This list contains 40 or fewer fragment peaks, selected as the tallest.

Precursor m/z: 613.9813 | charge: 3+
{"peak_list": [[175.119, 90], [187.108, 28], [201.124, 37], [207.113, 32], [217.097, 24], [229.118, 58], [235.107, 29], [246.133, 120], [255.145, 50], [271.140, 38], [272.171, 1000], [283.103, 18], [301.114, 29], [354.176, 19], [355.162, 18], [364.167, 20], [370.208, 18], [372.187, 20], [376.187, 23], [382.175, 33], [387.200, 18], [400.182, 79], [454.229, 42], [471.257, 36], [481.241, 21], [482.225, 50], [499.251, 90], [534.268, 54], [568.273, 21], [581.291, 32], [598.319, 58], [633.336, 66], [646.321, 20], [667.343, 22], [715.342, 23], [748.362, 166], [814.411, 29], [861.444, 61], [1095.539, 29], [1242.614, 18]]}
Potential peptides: {"VEGNVVFSFLDVFDPR": "99%"}
Molecular formula: C86H126N20O25
Calculated monoisotopic mass: 1838.9203 Da
Error: +1.0 ppm
Cleavages seen: 12 of 15
From protein: Tryptophan--tRNA ligase (B9G79_15805, A0A1Z3NBT5)
Organism: Bdellovibrio bacteriovorus
Observed mass: 1838.922 Da
What each peak is: 175.12 y1, 201.12 a2, 207.11 int FS-CO, 217.10 int FS-H2O, 229.12 b2, 235.11 int FS, 255.15 y2-NH3, 271.14 int GNV, 272.17 y2, 283.10 int EGN-H2O, 301.11 int EGN, 370.21 int GNVV, 372.19 a4, 376.19 int FLD, 382.18 b4-H2O, 387.20 y3, 400.18 b4, 471.26 a5, 481.24 b5-H2O, 482.23 b5-NH3, 499.25 b5, 534.27 y4, 581.29 b6-NH3, 598.32 b6, 633.34 y5, 748.36 y6, 814.41 b8-H2O, 861.44 y7, 1095.54 y9, 1242.61 y10

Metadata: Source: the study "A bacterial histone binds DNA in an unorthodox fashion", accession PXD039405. Sample details: organism: Bdellovibrio bacteriovorus; material: cells; extract: whole cell extract; method: Q Exactive, HCD, 120 min gradient. The protease here was trypsin. Fragmentation method: HCD.